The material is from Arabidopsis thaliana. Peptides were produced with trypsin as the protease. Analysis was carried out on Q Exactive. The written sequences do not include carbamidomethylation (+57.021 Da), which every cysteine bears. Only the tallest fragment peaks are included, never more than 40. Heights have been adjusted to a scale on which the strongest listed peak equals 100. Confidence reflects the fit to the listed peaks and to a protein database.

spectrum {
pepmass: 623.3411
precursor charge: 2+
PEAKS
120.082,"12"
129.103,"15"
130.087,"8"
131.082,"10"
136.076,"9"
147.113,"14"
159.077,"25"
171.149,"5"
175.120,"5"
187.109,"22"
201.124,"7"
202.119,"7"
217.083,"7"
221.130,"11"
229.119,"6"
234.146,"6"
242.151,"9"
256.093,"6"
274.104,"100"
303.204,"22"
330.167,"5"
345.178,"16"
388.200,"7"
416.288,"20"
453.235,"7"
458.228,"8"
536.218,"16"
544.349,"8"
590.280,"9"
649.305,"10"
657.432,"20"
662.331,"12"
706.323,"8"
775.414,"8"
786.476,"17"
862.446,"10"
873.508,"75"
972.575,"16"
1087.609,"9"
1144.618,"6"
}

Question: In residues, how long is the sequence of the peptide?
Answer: 12 residues in total.

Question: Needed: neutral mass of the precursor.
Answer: A neutral mass of 1244.668 Da follows from (m/z − 1.00728) × 2.

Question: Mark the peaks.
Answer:
mz,ion
274.10,b3
873.51,y8
159.08,b2
187.11,VS internal
303.20,y3
416.29,y4
657.43,y6
786.48,y7
972.58,y9
129.10,y1-H2O
147.11,y1
131.08,a2
242.15,LQ internal
1087.61,y10
458.23,SELQ internal
544.35,y5
130.09,y1-NH3
217.08,SE internal
1144.62,y11
256.09,b3-H2O
330.17,SEL internal

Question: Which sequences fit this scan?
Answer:
  TGDVSELQIGVK - confident, 99%

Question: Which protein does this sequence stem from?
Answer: Peptidyl-prolyl cis-trans isomerase FKBP15-2 (FKBP15-2, Q38936), residues 28 to 39 (not unique: other genes encoding it, 1).

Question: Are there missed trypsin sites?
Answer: The peptide contains none.

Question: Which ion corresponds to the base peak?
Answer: The peak at m/z 274.104 is assigned to b3, which represents the first 3 residues (TGD), charge 1+.